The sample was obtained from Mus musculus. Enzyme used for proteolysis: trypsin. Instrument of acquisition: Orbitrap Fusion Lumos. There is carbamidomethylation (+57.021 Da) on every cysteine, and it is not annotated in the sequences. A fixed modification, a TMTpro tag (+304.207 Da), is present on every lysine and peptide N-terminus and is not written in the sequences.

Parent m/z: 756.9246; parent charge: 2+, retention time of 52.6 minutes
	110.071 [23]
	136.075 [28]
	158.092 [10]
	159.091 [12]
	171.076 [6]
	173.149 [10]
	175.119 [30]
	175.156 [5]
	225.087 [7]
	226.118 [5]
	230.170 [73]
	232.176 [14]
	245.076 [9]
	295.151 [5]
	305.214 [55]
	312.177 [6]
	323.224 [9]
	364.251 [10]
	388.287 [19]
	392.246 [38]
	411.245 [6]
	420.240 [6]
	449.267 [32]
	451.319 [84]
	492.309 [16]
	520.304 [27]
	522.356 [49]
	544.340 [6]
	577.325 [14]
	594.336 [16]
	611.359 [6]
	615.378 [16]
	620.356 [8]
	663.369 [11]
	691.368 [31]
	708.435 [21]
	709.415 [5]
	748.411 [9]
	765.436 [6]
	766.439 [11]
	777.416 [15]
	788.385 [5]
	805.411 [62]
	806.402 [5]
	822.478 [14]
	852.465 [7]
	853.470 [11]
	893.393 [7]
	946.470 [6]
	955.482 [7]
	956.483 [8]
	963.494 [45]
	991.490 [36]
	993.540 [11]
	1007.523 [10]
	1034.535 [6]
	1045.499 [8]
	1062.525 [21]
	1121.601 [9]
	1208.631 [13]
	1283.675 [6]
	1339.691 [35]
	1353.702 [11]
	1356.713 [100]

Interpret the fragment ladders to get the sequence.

With m/z 756.9246 and charge 2+, the precursor has a neutral mass of 1511.835 Da.

y ladder from the C-terminus, baseline water + proton = 19.018:
y1 451.319: +432.301 = K(+304.21)
y2 522.356: +71.037 = A
y3 708.435: +186.079 = W
y4 822.478: +114.043 = N
y6 993.540: +171.062 = perhaps G + N (order unknown)
y 1121.601: +128.061 = perhaps Q, or A + G (order unknown)
Spacing between the final y ion and MH+: 391.24 = S with the terminal +304.21

For the b series, read from the N-terminus and start from a proton (1.007):
b1 392.246: +391.239 = S with the terminal +304.21
b2 449.267: +57.021 = G
b3 520.304: +71.037 = A
b4 577.325: +57.021 = G
b5 691.368: +114.043 = N
b6 805.411: +114.043 = N
b7 991.490: +186.079 = W
b8 1062.525: +71.035 = A
Step from the last b ion to MH+ less water: 432.31 = K(+304.21)

Match: SGAGNNWAK, calculated mass 1511.834 Da.

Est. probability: 99%
Ion assignments: 451.32 (y1) | 522.36 (y2) | 708.44 (y3) | 822.48 (y4) | 993.54 (y6) | 1121.60 (y8) | 392.25 (b1) | 449.27 (b2) | 520.30 (b3) | 577.33 (b4) | 691.37 (b5) | 805.41 (b6) | 991.49 (b7) | 1062.53 (b8) | 788.39 (b6-NH3) | 1045.50 (b8-NH3) | 364.25 (a1) | 492.31 (a3) | 663.37 (a5) | 777.42 (a6) | 963.49 (a7) | 1034.54 (a8) | 748.41 (precursor-NH3++) | 159.09 (immonium W) | 305.21 (intact tag)